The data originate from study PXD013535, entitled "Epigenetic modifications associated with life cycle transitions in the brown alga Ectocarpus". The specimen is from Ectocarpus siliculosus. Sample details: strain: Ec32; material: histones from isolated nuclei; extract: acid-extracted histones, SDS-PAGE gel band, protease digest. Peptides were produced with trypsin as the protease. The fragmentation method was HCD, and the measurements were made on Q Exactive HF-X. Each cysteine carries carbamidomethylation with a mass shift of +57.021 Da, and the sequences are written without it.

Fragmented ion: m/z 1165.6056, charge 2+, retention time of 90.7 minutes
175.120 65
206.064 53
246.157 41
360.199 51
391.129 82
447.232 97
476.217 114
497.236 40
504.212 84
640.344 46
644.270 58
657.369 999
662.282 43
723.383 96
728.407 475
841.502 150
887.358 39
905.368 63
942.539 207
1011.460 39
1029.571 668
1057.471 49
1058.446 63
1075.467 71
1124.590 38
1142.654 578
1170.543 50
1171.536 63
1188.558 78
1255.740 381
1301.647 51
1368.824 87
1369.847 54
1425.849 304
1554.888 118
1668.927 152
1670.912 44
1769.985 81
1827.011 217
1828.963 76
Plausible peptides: {"AM(ox)DGLGTNEGLIISTLAPLSNAR": "99%"}
Error: +0.8 ppm | Explained intensity: 91% | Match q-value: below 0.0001 | Organism: Ectocarpus siliculosus | Precursor neutral mass: 2329.197 Da | Order taken from the database: A1-G4, T15-L16, P18-L19
Fragment ions: 657.37 -> y6, 1029.57 -> y10, 1142.65 -> y11, 728.41 -> y7, 1255.74 -> y12, 1425.85 -> y14, 1827.01 -> y18, 942.54 -> y9, 1668.93 -> y16, 1554.89 -> y15, 476.22 -> a5, 447.23 -> y4, 1368.82 -> y13, 504.21 -> b5, 391.13 -> b4, 1769.99 -> y17, 1188.56 -> b12, 1075.47 -> b11, 175.12 -> y1, 1171.54 -> b12-NH3, 1058.45 -> b11-NH3, 905.37 -> b9, 644.27 -> b7-H2O, 360.20 -> y3, 1301.65 -> b13, 1170.54 -> b12-H2O, 1057.47 -> b11-H2O, 640.34 -> y6-NH3, 662.28 -> b7, 246.16 -> y2, 497.24 -> b6-CH4SO, 887.36 -> b9-H2O